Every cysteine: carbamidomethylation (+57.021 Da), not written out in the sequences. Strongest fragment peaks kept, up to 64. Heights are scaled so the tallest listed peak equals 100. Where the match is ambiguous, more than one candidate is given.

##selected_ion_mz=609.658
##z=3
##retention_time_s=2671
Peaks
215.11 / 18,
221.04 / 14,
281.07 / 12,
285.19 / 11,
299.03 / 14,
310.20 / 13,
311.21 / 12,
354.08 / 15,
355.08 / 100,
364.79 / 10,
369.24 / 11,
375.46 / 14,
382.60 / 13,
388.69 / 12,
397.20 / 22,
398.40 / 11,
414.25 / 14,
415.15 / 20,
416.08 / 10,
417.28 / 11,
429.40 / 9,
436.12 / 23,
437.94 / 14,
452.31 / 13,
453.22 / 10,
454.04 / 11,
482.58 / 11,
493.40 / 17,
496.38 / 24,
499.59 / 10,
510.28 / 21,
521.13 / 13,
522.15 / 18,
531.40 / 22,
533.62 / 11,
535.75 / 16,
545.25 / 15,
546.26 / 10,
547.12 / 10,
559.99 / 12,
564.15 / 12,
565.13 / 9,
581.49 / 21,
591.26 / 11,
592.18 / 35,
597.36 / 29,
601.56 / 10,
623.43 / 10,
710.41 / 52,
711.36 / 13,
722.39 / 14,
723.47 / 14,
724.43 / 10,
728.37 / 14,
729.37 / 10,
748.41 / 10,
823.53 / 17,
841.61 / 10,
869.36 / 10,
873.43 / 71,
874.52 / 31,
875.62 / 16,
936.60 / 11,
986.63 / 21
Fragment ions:
y2 +YK: 310.20
y4 +DA: 496.38
y5 +T: 597.36
y6 +I: 710.41
y7 +Y: 873.43
y8 +I: 986.63
y13(2+): 748.41
b4: 429.40
b7 +LGE: 728.37
b2-H2O or b4(2+): 215.11
y6+i: 711.36
y7+i: 874.52
Ranking:
1. MTVPLGELIYITDAYK [99%]
Modifications: none | Calculated mass: 1825.9536 Da | Intensity explained: 28% | Bonds covered: 9 of 15 | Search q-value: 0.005 | Measured neutral mass: 1825.952 Da

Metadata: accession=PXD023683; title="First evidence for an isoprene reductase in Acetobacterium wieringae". Sample conditions: organism: enrichment culture (Acetobacterium wieringae and Comamonas sp.); material: cells; medium: H2/bicarbonate minimal medium; treatment: isoprene; time: 10 days. Digest: trypsin. The instrument was Orbitrap Fusion Lumos, and the fragmentation method was HCD. The fragment scans are low resolution (about ±0.5 m/z).